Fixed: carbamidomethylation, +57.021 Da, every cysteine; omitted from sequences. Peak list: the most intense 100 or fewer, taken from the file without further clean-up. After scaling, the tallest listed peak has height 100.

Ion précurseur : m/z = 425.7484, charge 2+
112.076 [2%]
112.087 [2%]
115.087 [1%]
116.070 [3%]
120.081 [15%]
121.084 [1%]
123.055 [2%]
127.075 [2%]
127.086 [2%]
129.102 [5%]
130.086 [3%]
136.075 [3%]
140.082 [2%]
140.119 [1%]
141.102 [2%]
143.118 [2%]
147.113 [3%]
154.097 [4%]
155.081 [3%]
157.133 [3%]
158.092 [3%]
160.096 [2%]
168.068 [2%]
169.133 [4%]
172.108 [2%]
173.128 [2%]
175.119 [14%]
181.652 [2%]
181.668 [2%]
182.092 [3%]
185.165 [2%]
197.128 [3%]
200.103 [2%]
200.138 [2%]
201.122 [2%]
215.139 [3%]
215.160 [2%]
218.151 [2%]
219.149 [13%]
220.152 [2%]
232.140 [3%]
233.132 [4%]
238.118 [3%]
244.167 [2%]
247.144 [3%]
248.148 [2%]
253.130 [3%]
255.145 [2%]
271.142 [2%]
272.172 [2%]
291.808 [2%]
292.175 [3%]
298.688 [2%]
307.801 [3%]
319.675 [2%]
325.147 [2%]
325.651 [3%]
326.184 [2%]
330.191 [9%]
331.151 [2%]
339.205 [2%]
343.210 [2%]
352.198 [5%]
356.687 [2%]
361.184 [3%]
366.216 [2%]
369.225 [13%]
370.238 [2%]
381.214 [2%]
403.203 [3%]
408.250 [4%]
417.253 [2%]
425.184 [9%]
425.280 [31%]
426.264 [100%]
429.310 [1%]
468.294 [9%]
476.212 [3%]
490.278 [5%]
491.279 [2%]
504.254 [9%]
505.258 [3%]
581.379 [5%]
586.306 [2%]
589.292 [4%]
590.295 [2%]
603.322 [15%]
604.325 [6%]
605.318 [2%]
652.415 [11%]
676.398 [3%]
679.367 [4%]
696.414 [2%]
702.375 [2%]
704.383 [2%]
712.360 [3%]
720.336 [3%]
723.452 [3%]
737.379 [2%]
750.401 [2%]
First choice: GPGRPPAAK, probability 90%
Elemental formula: C37H63N13O10
Mass error: +0.2 ppm
Backbone bonds with an ion: 4 of 8
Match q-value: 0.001
From protein: Probable transcriptional regulatory protein (Possibly TetR-family) (Rv0144, P96821)
Taxon: Mycobacterium tuberculosis
Order taken from the database: G1-P2, G3-P5, P6-A7
Fragment assignments: 112.09: immonium R-NH3; 127.09: a(2); 129.10: y(1)-H2O; 130.09: y(1)-NH3; 147.11: y(1); 155.08: b(2); 200.14: y(2)-H2O; 201.12: y(2)-NH3; 218.15: y(2); 233.13: b(5)(2+); 696.41: y(7); 704.38: b(8)
Probably mixed in: QAAIVPPR [z=2] - 175.12: y(1); 200.10: b(2); 271.14: b(3); 272.17: y(2); 369.23: y(3); 468.29: y(4); 581.38: y(5); 652.42: y(6); 723.45: y(7)

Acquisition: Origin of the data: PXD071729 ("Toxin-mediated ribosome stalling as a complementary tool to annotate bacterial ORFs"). Organism(s): Mycobacterium tuberculosis H37Rv. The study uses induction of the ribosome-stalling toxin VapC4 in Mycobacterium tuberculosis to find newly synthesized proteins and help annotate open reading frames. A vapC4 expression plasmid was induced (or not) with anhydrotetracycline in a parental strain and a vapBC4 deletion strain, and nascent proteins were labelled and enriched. Peptides were generated by digestion with trypsin. These spectra were measured on Orbitrap Eclipse.